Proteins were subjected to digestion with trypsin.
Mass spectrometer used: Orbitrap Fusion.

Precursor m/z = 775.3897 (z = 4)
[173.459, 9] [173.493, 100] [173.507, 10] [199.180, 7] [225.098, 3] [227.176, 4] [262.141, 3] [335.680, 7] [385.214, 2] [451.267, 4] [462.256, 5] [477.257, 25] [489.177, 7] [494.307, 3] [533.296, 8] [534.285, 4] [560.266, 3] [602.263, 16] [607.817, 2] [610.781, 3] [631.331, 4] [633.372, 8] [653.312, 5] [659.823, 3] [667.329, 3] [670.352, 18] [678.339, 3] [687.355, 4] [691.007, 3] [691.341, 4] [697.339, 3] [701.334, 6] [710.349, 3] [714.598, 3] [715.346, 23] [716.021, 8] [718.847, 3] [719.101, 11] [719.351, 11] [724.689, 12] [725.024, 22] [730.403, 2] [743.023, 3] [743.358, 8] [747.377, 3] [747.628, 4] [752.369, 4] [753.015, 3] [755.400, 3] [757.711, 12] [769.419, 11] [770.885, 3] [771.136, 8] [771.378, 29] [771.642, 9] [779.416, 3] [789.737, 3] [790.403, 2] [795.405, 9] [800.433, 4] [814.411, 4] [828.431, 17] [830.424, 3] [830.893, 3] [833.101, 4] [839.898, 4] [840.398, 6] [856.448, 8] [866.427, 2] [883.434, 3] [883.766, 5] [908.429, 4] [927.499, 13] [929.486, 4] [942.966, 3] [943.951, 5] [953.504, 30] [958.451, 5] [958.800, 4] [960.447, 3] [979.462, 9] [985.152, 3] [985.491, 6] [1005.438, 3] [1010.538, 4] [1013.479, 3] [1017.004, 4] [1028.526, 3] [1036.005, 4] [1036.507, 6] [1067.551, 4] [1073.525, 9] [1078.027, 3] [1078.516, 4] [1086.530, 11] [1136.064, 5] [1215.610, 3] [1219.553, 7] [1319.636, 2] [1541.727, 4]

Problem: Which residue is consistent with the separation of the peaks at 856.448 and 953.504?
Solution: That is a gap of 97.056, so it matches proline (P) (residue mass 97.053).

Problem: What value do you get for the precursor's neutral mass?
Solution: 3097.530 Da; that is (m/z − 1.00728) times 4.

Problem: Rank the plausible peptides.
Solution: LLSHC[Trioxidation]LLVTLAAHHPDDFNPSVHASLDK
Confidence: strong

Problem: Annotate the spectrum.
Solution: 262.141 (y2), 462.256 (y4), 533.296 (y5), 670.352 (y6), 335.680 (y6++), 769.419 (y7), 385.214 (y7++), 856.448 (y8), 953.504 (y9), 477.257 (y9++), 1067.551 (y10), 534.285 (y10++), 607.817 (y11++), 1541.727 (y14), 839.898 (y15++), 560.266 (y15+++), 908.429 (y16++), 943.951 (y17++), 979.462 (y18++), 653.312 (y18+++), 1036.005 (y19++), 691.007 (y19+++), 1086.530 (y20++), 724.689 (y20+++), 1136.064 (y21++), 757.711 (y21+++), 795.405 (y22+++), 833.101 (y23+++), 883.434 (y24+++), 718.847 (y26++++), 227.176 (b2), 451.267 (b4), 602.263 (b5), 715.346 (b6), 828.431 (b7), 927.499 (b8), 779.416 (b14++), 942.966 (b17++), 1073.525 (b19++), 716.021 (b19+++), 830.893 (y15-H2O++), 697.339 (b6-H2O), 1010.538 (b9-H2O), 199.180 (a2), 687.355 (a6), 800.433 (a7), 770.885 (p-H2O++++), 771.136 (p-NH3++++), 225.098 (internal-SH), 489.177 (internal-LSHC[Trioxidation]), 691.341 (y19+++ M+1), 719.101 (y26++++ M+1), 719.351 (y26++++ M+2), 725.024 (y20+++ M+1), 840.398 (y15++ M+1), 883.766 (y24+++ M+1), 1036.507 (y19++ M+1)